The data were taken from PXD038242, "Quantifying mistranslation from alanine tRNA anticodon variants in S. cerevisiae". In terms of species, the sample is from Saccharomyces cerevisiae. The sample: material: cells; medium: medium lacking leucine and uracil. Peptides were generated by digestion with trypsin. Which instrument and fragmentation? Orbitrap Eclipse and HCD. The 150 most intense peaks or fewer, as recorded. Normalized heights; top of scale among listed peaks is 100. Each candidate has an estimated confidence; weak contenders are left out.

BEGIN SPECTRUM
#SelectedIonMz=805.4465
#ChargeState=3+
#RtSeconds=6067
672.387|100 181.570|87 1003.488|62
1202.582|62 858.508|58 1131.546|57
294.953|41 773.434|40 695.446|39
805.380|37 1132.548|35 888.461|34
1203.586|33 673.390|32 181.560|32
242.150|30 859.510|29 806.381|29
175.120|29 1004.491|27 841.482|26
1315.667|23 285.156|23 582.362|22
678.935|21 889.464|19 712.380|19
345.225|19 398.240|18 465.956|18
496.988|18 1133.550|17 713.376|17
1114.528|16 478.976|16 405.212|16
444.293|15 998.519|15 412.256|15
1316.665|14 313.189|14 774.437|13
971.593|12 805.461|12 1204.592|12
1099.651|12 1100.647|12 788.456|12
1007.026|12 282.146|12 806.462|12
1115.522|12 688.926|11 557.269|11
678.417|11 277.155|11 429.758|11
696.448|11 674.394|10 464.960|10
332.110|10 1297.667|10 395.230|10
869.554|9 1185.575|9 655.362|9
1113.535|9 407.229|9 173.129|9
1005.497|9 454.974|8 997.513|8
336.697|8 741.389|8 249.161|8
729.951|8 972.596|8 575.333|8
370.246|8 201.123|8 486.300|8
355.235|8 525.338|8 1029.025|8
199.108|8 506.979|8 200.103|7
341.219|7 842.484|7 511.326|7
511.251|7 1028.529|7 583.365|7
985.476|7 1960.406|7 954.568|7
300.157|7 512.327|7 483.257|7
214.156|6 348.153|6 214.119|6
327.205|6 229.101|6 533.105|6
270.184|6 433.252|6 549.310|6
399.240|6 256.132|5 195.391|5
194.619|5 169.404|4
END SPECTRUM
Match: K(ac)NILALYLQLAQDDTPMVK(ac)R
Confidence in the match: 0.90
PTMs: acetylation on K1 and acetylation on K19 | Chemical formula: C108H180N28O32S | Explained intensity: 66% | Backbone bonds with an ion: 18 of 19 | From protein: Protein phosphatase PP2A regulatory subunit A (TPD3, P31383) | Protein positions: 192-211 | Organism: Saccharomyces cerevisiae | Measured neutral mass: 2413.318 Da
What each peak is: y5+ (672.387) | y8+ (1003.488) | y10+ (1202.582) | b7+ (858.508) | y9+ (1131.546) | y6+ (773.434) | b6+ (695.446) | y9+ isotope (1132.548) | y7+ (888.461) | y10+ isotope (1203.586) | y5+ isotope (673.390) | int. LQ (242.150) | b7+ isotope (859.510) | y1+ (175.120) | y8+ isotope (1004.491) | b7-NH3+ (841.482) | y11+ (1315.667) | b2+ (285.156) | b5+ (582.362) | y7+ isotope (889.464) | y2+ (345.225) | b3+ (398.240) | y9+ 2nd isotope (1133.550) | y9-NH3+ (1114.528) | int. YLQ (405.212) | y3+ (444.293) | int. NILA (412.256) | y11+ isotope (1316.665) | int. QLA (313.189) | y6+ isotope (774.437) | b8+ (971.593) | y10+ 2nd isotope (1204.592) | b9+ (1099.651) | b9+ isotope (1100.647) | y9-NH3+ isotope (1115.522) | y9-H2O++ (557.269) | b6-NH3+ (678.417) | int. LY (277.155) | b7++ (429.758) | b6+ isotope (696.448) | y5+ 2nd isotope (674.394) | int. DDT (332.110) | y11-H2O+ (1297.667) | y5-NH3+ (655.362) | y9-H2O+ (1113.535) | y8+ 2nd isotope (1005.497) | y5++ (336.697) | int. LY-CO (249.161) | b8+ isotope (972.596) | y4+ (575.333) | a3+ (370.246) | b8++ (486.300) | int. LQL (355.235) | int. TP (199.108) | int. AQ (200.103) | int. NIL (341.219) | b7-NH3+ isotope (842.484) | b4+ (511.326) | b5+ isotope (583.365) | y8-H2O+ (985.476) | b8-NH3+ (954.568) | int. LQ-CO (214.156) | int. PM (229.101) | int. VK(ac) (270.184) | b3+ isotope (399.240)